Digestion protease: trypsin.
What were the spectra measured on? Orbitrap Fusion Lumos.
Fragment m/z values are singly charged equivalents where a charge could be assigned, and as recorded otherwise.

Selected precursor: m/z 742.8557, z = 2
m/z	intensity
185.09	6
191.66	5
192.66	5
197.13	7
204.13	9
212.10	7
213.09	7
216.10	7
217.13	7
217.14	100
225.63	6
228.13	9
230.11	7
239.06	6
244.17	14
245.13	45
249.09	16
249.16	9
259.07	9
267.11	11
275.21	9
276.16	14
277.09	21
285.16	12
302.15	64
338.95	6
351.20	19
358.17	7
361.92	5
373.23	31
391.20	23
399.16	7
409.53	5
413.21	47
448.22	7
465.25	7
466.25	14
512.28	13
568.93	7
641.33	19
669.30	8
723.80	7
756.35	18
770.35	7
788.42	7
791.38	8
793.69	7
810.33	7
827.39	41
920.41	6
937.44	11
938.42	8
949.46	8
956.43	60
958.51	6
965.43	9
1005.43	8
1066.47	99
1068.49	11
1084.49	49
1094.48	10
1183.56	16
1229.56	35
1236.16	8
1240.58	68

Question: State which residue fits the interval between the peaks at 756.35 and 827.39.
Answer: With a residue mass of 71.04, alanine (A) matches the gap of 71.04.

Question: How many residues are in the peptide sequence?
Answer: A total of 13 residues.

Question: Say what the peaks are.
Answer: 276.16 = y2 +EK, 413.21 = y3 +H, 512.28 = y4 +V, 641.33 = y5 +E, 756.35 = y6 +D, 827.39 = y7 +A, 956.43 = y8 +E, 1084.49 = y9 +Q, 1183.56 = y10 +V, 1240.58 = y11 +G, 245.13 = b2 +ML, 302.15 = b3 +G, 938.42 = y8-H2O, 217.14 = a2, 228.13 = int VQ, 267.11 = int HE, 285.16 = int GVQ

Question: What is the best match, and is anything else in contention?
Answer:
1. MLGVQEADEVHEK, probability 0.99

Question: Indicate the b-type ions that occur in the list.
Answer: b2 and b3.

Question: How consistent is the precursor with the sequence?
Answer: The error is -0.6 ppm relative to the theoretical m/z of 742.8561.

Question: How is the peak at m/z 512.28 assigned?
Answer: Identity of m/z 512.28: y4 - the last 4 residues (VHEK), charge 1+.

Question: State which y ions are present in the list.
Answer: y2, y3, y4, y5, y6, y7, y8, y9, y10 and y11.